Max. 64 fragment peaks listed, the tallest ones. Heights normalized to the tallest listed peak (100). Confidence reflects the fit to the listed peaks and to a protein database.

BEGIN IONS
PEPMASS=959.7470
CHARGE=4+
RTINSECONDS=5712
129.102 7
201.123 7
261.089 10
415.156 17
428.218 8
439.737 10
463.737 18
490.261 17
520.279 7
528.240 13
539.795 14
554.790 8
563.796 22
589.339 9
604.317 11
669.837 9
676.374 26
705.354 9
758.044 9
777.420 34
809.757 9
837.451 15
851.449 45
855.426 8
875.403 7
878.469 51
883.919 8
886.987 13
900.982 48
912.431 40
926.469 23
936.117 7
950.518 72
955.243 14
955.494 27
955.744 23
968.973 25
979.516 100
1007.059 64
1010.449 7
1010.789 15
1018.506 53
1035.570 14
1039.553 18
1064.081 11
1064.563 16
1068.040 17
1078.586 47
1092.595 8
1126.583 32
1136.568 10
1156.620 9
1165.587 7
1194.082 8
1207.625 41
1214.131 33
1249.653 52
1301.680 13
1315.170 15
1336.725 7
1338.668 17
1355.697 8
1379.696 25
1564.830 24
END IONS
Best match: TERPVNSAALSPILDHVVLGGGQDAMEVTTTSTRQGK, firm
Modified residues: none | Elemental formula: C161H271N49O57S | Precursor mass error: +1.4 ppm | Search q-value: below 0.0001 | Protein match: Eukaryotic translation initiation factor 3 subunit I (LOC113494477, A0A7E5VK21)
Fragment annotation: y5 589.339 | y6 676.374 | y7 777.420 | y8 878.469 | y8++ 439.737 | y9 979.516 | y9++ 490.261 | y10 1078.586 | y10++ 539.795 | y11 1207.625 | y11++ 604.317 | y12 1338.668 | y12++ 669.837 | y13++ 705.354 | y17++ 883.919 | y18++ 912.431 | y19++ 968.973 | y20++ 1018.506 | y21++ 1068.040 | y22++ 1136.568 | y22+++ 758.044 | y23++ 1194.082 | y26++ 1355.697 | b8 855.426 | b8++ 428.218 | b9 926.469 | b9++ 463.737 | b10 1039.553 | b10++ 520.279 | b11 1126.583 | b11++ 563.796 | b13 1336.725 | b15 1564.830 | b16++ 851.449 | b17++ 900.982 | b18++ 950.518 | b19++ 1007.059 | b20++ 1035.570 | b21++ 1064.081 | b22++ 1092.595 | b23++ 1156.620 | b24++ 1214.131 | b24+++ 809.757 | b25++ 1249.653 | b26++ 1315.170 | b27++ 1379.696 | y1-H2O 129.102 | y17-NH3++ 875.403 | b11-H2O++ 554.790 | p-H2O++++ 955.243 | p-NH3++++ 955.494 | internal LS 201.123 | internal ME 261.089 | p-NH3++++ isotope 955.744

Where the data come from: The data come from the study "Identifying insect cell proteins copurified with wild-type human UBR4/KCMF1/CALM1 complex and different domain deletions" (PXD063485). The sample material stems from Trichoplusia ni. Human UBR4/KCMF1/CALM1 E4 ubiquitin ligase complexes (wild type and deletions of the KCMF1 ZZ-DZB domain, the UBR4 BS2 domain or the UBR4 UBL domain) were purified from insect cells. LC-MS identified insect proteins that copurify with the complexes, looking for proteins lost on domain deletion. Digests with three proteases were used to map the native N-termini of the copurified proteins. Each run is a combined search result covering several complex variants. Sample details: strain: High Five cells; material: purified recombinant human UBR4/KCMF1/CALM1 complex with copurified insect proteins; extract: HisTrap affinity and size-exclusion purification. Proteins were digested with trypsin. Instrument used: Orbitrap Exploris 480. Fragmentation used: HCD.